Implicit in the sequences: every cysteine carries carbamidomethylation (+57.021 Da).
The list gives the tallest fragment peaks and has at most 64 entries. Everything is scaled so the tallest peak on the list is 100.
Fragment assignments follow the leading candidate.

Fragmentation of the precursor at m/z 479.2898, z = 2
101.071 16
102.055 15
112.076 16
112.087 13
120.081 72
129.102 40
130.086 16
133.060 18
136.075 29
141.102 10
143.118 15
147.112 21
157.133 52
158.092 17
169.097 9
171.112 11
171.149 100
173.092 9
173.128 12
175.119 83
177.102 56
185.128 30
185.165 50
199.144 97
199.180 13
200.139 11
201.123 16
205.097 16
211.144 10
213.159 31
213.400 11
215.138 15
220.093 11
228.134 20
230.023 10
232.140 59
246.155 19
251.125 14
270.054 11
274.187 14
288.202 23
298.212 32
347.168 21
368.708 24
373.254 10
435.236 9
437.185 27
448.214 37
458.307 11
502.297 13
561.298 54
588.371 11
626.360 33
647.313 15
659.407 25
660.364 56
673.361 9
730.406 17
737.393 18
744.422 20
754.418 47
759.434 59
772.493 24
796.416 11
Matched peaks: a2 = 171.149; b2 = 199.144; y1 = 175.119; y2 = 232.140; y7 = 759.434; y6 = 660.364; y5 = 561.298; y4 = 448.214; b3 = 298.212; y3 = 347.168; y1-NH3 = 158.092; imm(R-NH3) = 112.087
First choice: VVVVITDGR (prob. 0.99)
Theoretical neutral mass: 956.5655 Da
Mass error: -0.5 ppm
Explained intensity: 37%
Observed mass: 956.565 Da

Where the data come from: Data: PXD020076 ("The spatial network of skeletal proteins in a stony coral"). The sample was taken from Stylophora pistillata. Sample conditions: material: skeleton (cleaned skeletal powder); treatment: BS3 cross-linking; extract: EDTA-insoluble skeletal organic matrix. Proteins were cut into peptides with trypsin. MS instrument: Q Exactive HF.